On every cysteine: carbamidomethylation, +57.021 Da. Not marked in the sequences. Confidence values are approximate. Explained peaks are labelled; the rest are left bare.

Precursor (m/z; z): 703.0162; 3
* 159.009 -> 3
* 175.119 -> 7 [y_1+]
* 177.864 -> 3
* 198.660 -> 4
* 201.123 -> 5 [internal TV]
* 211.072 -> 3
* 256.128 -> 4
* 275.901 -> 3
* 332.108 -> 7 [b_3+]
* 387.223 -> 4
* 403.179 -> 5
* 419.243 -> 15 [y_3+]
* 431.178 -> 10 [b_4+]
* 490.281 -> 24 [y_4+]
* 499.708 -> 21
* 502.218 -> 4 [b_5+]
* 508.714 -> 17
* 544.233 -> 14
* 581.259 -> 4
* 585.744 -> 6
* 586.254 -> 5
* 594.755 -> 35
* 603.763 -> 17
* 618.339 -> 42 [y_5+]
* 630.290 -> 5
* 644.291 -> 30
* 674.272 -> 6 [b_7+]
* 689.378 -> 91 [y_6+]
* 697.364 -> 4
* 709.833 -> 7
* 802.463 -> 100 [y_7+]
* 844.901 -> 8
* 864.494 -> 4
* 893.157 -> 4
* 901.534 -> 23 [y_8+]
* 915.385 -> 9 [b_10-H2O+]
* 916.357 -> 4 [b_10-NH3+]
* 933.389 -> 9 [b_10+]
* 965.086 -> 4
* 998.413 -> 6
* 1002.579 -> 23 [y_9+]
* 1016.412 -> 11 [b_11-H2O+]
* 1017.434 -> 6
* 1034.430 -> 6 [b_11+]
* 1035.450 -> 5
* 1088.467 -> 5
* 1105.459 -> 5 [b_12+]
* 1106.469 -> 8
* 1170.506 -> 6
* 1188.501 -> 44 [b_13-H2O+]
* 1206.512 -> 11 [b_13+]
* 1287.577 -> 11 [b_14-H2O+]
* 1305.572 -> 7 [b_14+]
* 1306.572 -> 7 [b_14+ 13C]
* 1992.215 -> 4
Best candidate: TN(deam)DVAGDGTTTATVLAQAMIR (prob. 0.95)
Modifications: deamidation on N2
Formula: C86H147N25O34S
Monoisotopic mass: 2106.0263 Da
Backbone bonds with an ion: 14 of 20
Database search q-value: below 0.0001
Protein: Chaperonin GroEL (groEL2, A0A0D8FX83)
Protein positions: 80-100
Taxon: Ferrimicrobium acidiphilum

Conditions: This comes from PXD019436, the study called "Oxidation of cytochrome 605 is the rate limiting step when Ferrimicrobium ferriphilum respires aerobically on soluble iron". The sample was prepared from Ferrimicrobium acidiphilum DSM 19497. Sample conditions: strain: DSM 19497; material: cells. Proteolytic enzyme: trypsin. MS/MS on Orbitrap Fusion, fragmentation by HCD.